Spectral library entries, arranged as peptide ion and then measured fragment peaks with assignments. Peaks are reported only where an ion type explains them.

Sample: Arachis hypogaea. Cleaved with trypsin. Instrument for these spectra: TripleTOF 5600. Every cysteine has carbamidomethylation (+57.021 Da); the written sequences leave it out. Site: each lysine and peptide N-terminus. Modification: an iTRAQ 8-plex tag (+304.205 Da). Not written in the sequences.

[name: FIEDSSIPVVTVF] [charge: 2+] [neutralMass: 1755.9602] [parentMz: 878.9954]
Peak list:
296.20|0.20 internal PVV
305.21|0.08 tag ion
358.17|0.20 internal IED
397.25|0.14 internal SIPV
452.28|0.24 b1
565.37|0.07 b2
661.40|0.09 y6
694.42|0.08 b3
809.44|0.09 b4
896.47|0.08 b5
965.48|0.42 b6-H2O
983.50|0.29 b6
1078.57|0.41 b7-H2O
1096.58|1.00 b7
1292.71|0.14 b9
Certainty: 0.99

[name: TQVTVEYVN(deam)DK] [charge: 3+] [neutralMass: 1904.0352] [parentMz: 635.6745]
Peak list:
136.08|0.87 Imm-Y
183.11|0.08 internal VT-H2O
201.12|0.07 internal VT
229.12|0.10 internal VE
406.26|0.33 b1
451.31|0.46 y1
506.32|0.09 a2
516.31|0.30 b2-H2O
534.31|0.77 b2
566.34|0.34 y2
605.38|0.10 a3
633.38|0.50 b3
663.35|0.08 y3-H2O
681.37|1.00 y3
716.42|0.26 b4-H2O
717.41|0.08 b4-NH3
734.43|0.45 b4
780.44|0.29 y4
815.49|0.13 b5-H2O
833.50|0.22 b5
943.52|0.07 y5
962.54|0.90 b6
1125.60|0.09 b7
Certainty: 0.99

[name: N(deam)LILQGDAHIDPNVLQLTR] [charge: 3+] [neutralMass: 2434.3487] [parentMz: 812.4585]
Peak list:
110.07|0.81 Imm-H
175.12|0.18 y1
420.23|0.99 b1
533.33|0.29 b2
618.41|0.14 a3
630.38|0.13 y5
634.35|0.26 b9^2+
646.40|0.24 b3
759.50|0.17 b4
940.54|1.00 y8
1055.58|0.23 y9
1059.59|0.38 b7
1130.64|0.14 b8
1168.66|0.15 y10
1495.80|0.23 b11
Certainty: 0.99